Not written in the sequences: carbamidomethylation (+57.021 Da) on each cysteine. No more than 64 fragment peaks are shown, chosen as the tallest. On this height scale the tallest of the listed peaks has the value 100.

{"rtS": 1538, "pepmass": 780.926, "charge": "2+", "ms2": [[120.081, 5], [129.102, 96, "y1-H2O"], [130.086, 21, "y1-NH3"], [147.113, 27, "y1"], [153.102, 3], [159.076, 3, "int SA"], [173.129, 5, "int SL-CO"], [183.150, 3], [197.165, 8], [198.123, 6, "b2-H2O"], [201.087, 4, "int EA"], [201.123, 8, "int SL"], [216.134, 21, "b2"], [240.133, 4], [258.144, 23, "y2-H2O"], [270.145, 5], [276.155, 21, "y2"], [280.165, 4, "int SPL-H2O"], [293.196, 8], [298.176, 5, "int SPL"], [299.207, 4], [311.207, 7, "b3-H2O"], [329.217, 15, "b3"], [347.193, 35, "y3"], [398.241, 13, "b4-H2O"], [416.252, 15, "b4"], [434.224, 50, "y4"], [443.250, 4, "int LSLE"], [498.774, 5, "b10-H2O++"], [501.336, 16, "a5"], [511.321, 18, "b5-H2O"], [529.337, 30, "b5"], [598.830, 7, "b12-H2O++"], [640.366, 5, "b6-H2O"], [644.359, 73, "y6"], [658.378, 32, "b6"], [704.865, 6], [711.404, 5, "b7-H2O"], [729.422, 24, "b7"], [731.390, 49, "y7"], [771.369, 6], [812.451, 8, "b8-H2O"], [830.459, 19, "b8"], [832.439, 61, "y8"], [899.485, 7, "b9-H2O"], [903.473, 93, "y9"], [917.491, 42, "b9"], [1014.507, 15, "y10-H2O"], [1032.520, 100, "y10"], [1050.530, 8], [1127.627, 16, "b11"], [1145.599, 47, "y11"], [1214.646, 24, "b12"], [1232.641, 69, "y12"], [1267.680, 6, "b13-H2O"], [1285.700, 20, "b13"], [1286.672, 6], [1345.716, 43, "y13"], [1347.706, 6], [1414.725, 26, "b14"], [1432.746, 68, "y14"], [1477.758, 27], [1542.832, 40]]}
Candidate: KSLSLEATSPLSAEK
Chance of being right: 99%
Calculated mass: 1559.8407 Da; Cleavages seen: 13 of 14; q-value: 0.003; Source protein: Partner and localizer of BRCA2 (PALB2, Q86YC2); Taxon: Homo sapiens; Measured neutral mass: 1559.837 Da

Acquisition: Sample from Homo sapiens. Enzyme: trypsin. Precursors were fragmented using HCD; instrument: Q Exactive.